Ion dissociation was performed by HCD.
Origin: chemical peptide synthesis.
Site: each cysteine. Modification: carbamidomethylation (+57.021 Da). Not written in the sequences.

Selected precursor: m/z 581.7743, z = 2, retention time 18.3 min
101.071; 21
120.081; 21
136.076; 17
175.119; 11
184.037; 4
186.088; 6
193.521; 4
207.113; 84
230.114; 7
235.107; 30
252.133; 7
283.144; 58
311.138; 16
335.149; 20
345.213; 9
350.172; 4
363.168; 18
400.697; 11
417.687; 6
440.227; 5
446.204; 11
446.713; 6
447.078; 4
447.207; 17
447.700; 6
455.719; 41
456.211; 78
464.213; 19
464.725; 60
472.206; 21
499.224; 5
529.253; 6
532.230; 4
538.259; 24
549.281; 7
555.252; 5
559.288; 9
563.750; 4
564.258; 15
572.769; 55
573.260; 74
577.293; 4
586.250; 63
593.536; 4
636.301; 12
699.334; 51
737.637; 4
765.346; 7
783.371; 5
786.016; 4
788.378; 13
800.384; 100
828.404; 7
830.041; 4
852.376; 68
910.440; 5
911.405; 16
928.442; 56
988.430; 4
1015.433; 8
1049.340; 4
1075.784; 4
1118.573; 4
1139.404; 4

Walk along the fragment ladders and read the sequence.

A neutral mass of 1161.534 Da follows from the precursor at m/z 581.7743 with charge 2+.

y ladder, starting at 19.018 for water plus a proton, read from the C-terminus:
y1 175.119: +156.101 = R
y2 335.149: +160.030 = C(+57.02)
y3 472.206: +137.057 = H
y4 586.250: +114.044 = N
y5 699.334: +113.084 = L/I
y6 800.384: +101.050 = T
y7 928.442: +128.058 = Q
Step from the final y ion to the whole peptide (MH+): 234.10 = a gap (could be A + Y, or F + S, or H + P, in either order)

b ladder (N-terminus first), start = proton (1.007):
b2 235.107: +234.100 = a gap (could be A + Y, or F + S, or H + P, in either order)
b3 363.168: +128.061 = Q
b4 464.213: +101.045 = T
b5 577.293: +113.080 = L/I
b7 828.404: +251.111 = a gap (could be H + N, in either order)
b8 988.430: +160.026 = C(+57.02)
Subtract the last b ion from the whole peptide (MH+, less water): 156.10 = R

These singly charged ions give only part of the sequence: {234.100}QTLNHCR. Read L as L or I.

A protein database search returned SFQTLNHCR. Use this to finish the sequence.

234.100 = SF (calculated 234.100)
The peptide's calculated mass is 1161.535 Da.

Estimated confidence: 0.99
Matched peaks: 800.384 [y6] | 207.113 [a2] | 456.211 [y7-NH3++] | 573.260 [precursor-NH3++] | 586.250 [y4] | 464.725 [y7++] | 928.442 [y7] | 572.769 [precursor-H2O++] | 699.334 [y5] | 455.719 [y7-H2O++] | 235.107 [b2] | 538.259 [y8++] | 120.081 [F immonium] | 101.071 [Q immonium] | 472.206 [y3] | 335.149 [y2] | 464.213 [b4] | 363.168 [b3] | 911.405 [y7-NH3] | 400.697 [y6++] | 175.119 [y1] | 446.204 [b4-H2O] | 559.288 [b5-H2O] | 828.404 [b7] | 230.114 [internal QT] | 529.253 [y8-H2O++] | 910.440 [y7-H2O] | 577.293 [b5] | 350.172 [y5++] | 988.430 [b8]